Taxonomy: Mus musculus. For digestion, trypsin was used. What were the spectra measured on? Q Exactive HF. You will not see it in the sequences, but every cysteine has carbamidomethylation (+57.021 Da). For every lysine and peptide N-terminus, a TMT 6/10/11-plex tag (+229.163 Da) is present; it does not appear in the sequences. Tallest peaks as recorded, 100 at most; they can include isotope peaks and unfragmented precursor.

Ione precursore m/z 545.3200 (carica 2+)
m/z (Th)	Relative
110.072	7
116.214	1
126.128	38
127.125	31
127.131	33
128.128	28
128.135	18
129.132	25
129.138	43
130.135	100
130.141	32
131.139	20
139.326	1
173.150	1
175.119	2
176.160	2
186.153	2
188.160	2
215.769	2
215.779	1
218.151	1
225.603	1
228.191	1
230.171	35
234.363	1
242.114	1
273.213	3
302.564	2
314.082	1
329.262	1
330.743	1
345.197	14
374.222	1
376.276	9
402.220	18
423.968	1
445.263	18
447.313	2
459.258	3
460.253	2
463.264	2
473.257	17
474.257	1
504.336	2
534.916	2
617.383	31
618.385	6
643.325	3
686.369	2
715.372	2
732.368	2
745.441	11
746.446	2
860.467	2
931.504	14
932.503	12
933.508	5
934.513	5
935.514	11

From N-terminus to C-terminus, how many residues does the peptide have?
7 residues long.

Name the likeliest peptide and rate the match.
1) DGAP(ox)GAK, 90%

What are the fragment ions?
mz,ion
130.135,tag reporter
129.138,tag reporter
126.128,tag reporter
230.171,whole tag
127.131,tag reporter
130.141,tag reporter
617.383,y(4)
127.125,tag reporter
128.128,tag reporter
129.132,tag reporter
131.139,tag reporter
445.263,a(3)
402.220,b(2)
128.135,tag reporter
473.257,b(3)
345.197,b(1)
745.441,y(6)
376.276,y(1)
618.385,y(4) M+1
643.325,b(5)
746.446,y(6) M+1
504.336,y(3)
447.313,y(2)
474.257,b(3) M+1
242.114,internal-GAP(ox)
374.222,a(2)

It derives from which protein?
Collagen alpha-1(I) chain (Col1a1, P11087), residues 1016 to 1022; the same sequence is also encoded elsewhere (other genes: 1).

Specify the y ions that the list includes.
y1, y2, y3, y4 and y6.